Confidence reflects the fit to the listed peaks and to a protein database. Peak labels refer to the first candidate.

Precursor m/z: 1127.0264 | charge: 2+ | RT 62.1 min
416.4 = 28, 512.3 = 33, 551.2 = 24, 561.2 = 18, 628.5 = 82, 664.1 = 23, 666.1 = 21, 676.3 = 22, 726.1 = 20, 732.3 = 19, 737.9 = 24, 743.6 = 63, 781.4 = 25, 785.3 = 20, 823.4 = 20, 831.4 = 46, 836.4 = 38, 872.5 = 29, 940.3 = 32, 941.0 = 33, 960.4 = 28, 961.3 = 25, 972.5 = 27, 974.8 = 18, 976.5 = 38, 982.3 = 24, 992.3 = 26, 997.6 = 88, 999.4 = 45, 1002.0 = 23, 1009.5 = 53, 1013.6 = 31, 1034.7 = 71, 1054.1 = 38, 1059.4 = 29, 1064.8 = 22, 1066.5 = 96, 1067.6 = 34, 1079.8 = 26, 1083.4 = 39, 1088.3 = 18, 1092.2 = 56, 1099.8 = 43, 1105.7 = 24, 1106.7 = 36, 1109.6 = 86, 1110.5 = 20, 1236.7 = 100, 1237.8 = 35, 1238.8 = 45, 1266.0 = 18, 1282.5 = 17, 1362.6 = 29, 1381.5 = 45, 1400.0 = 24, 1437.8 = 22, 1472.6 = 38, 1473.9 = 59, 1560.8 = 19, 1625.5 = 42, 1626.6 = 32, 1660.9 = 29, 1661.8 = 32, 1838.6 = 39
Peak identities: 1236.7 = y(12), 1066.5 = y(10), 997.6 = y(18)^2+, 628.5 = y(6), 743.6 = y(7), 1009.5 = y(9), 831.4 = y(15)^2+, 1381.5 = b(12), 999.4 = b(8)-H2O, 1625.5 = b(14), 836.4 = b(7)-H2O, 1237.8 = y(12) iso1, 1067.6 = y(10) iso1, 1661.8 = y(15) iso1, 1626.6 = b(14) iso1, 940.3 = y(17)^2+, 1660.9 = y(15), 872.5 = y(8), 416.4 = y(4), 1105.7 = y(11)-H2O, 676.3 = b(6)-H2O
Sequences that fit:
1) VC[+57.0215]DSMTC[+57.0215]YIGGHEDVLGAIR | near certain
Molecular formula: C93H149N27O32S3; Calculated mass: 2252.0024 Da; Backbone bonds with an ion: 10 of 19; Order taken from the database: V1-C2, S4-M5, T6-Y8, I9-G10, V15-L16, G17-R20

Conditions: Sample details: organism: Azotobacter chroococcum; strain: NCIMB 8003; material: cells. Digestion was done with trypsin. Instrument and fragmentation method: Orbitrap Fusion, CID. Fragment m/z values are accurate only to about 0.5.